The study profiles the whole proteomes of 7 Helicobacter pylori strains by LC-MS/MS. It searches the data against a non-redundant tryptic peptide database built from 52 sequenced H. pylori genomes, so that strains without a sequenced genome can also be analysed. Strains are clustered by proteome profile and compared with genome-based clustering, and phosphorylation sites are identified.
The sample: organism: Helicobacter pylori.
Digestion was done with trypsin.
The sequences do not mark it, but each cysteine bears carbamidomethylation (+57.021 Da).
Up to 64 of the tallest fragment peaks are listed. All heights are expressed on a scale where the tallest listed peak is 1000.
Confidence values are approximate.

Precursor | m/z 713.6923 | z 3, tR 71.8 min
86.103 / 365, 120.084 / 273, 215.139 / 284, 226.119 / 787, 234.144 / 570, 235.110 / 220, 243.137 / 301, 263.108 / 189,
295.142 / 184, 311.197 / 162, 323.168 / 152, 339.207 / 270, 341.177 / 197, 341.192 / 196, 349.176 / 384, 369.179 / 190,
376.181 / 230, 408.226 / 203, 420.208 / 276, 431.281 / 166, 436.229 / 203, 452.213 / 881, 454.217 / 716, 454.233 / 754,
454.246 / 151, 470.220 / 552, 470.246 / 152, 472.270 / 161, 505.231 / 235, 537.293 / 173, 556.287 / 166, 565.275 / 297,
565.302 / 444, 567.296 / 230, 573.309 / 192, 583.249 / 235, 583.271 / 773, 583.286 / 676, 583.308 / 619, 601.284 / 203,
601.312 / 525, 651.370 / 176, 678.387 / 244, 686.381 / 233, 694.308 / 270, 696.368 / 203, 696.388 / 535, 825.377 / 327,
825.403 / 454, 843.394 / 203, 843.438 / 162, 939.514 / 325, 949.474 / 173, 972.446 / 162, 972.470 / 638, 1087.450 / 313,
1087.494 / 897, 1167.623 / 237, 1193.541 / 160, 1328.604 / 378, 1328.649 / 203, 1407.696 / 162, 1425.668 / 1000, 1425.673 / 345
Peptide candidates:
1. EGSLTLIPGALDFLEYAN[+0.9840]SK (99%)
Modified residues: deamidation on N18
Formula: C97H151N21O33
Calculated monoisotopic mass: 2138.0783 Da
Precursor error: -10.9 ppm
Share of listed intensity explained: 45%
Cleavages seen: 11 of 19
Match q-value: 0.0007
Neutral mass: 2138.055 Da
Matched peaks: 1087.49 = y9; 226.12 = PGA internal; 583.27 = y5; 454.23 = PGALD internal; 972.47 = y8; 583.31 = b6-H2O; 234.14 = y2; 470.22 = b5-H2O; 696.39 = b7-H2O; 601.31 = b6; 825.40 = y7; 349.18 = y3; 1425.67 = y13; 939.51 = b10; 420.21 = y4; 694.31 = y6-H2O; 1167.62 = b12; 505.23 = DFLE internal; 1328.65 = y12; 369.18 = b4-H2O; 1407.70 = y13-H2O